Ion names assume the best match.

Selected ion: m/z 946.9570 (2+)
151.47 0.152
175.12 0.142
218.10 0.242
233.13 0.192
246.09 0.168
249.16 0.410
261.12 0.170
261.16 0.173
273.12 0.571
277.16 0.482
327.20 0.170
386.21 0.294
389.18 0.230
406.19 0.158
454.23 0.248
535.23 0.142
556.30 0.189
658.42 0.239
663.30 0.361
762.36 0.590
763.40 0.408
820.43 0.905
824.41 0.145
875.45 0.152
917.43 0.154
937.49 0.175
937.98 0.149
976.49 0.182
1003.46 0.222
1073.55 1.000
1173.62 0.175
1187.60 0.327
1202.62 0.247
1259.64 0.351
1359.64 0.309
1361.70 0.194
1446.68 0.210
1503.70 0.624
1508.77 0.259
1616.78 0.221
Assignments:
y_1 +R 175.12
y_3 +GC[+71.0371] 406.19
y_4 +E 535.23
y_5 +Q 663.30
y_6 +V 762.36
y_7 +I 875.45
y_8 +T 976.49
y_9 +P 1073.55
y_10 +N 1187.60
y_12 +GD 1359.64
y_13 +S 1446.68
y_14 +G 1503.70
y_15 +I 1616.78
b_2 +YL 277.16
a_2 249.16
Likeliest peptide: YLIGSGDNPTIVQEGC[+71.0371]R (40%); or anything else (60%)
Measured neutral mass: 1891.899 Da

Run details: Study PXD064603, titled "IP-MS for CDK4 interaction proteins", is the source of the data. Origin (species): Homo sapiens. Sample details: strain: HEK-293T; material: cells; genotype: Flag empty vector; treatment: anti-Flag immunoprecipitation; time: 48 h after transfection; extract: Flag M2-agarose pull-down, SDS-PAGE. Proteolysis was carried out with trypsin. Peptides were fragmented with HCD and the spectra were recorded on Orbitrap Fusion Lumos.